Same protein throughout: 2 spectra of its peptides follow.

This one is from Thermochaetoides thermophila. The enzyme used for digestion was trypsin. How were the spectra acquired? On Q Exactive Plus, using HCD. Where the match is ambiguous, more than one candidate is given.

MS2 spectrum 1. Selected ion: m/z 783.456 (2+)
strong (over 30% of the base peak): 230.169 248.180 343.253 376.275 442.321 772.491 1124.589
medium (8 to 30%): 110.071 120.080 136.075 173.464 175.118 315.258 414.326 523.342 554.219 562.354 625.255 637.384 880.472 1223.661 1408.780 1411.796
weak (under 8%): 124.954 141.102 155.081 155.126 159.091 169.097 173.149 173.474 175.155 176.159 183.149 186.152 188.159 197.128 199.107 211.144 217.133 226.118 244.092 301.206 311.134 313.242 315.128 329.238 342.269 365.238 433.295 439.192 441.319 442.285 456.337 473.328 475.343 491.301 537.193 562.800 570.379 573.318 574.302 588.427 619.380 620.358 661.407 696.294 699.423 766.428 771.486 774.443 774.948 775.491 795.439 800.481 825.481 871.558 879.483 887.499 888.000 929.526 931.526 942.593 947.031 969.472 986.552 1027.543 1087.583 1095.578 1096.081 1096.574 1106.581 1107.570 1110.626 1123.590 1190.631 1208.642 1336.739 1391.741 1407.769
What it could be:
#1 [TMT6plex]-LVPFNENFK[TMT6plex] | high
Peak identities:
376.275 → y1
523.342 → y2
637.384 → y3
766.428 → y4
880.472 → y5
1027.543 → y6
1124.589 → y7
562.800 → y7^2
1223.661 → y8
343.253 → b1
442.321 → b2
800.481 → b5
929.526 → b6
1190.631 → b8
620.358 → y3-NH3
1106.581 → y7-H2O
1107.570 → y7-NH3
315.258 → a1
414.326 → a2
772.491 → a5
774.443 → p-H2O^2
774.948 → p-NH3^2
197.128 → internal-VP
244.092 → internal-NE
120.080 → Imm-F
230.169 → cleaved tag

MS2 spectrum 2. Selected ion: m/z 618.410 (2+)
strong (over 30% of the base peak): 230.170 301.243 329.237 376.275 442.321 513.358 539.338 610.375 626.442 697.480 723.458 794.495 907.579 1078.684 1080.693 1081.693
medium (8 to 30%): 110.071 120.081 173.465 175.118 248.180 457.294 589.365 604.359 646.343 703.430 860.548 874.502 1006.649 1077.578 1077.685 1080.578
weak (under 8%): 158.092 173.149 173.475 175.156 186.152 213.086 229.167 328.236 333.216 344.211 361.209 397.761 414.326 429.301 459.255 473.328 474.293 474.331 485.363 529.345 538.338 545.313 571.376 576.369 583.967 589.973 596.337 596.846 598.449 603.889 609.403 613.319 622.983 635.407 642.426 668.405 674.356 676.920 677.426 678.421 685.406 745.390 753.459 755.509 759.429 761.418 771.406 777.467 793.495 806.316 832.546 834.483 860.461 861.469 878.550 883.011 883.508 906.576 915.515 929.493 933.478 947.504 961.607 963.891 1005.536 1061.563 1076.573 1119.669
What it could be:
#1 [TMT6plex]-VLALAYK[TMT6plex] | high
Peak identities:
376.275 → y1
539.338 → y2
610.375 → y3
723.458 → y4
794.495 → y5
907.579 → y6
329.237 → b1
442.321 → b2
513.358 → b3
626.442 → b4
697.480 → b5
860.548 → b6
777.467 → y5-NH3
301.243 → a1
414.326 → a2
485.363 → a3
598.449 → a4
832.546 → a6
609.403 → p-H2O^2
230.170 → cleaved tag

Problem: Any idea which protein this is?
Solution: Cation-transporting ATPase-like protein (CTHT_0032200, G0S4Z4, Chaetomium thermophilum).

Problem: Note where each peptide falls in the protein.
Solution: VLALAYK (675-681), LVPFNENFK (1221-1229).

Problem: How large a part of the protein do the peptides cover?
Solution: 16 of 1328 amino acid residues (1%).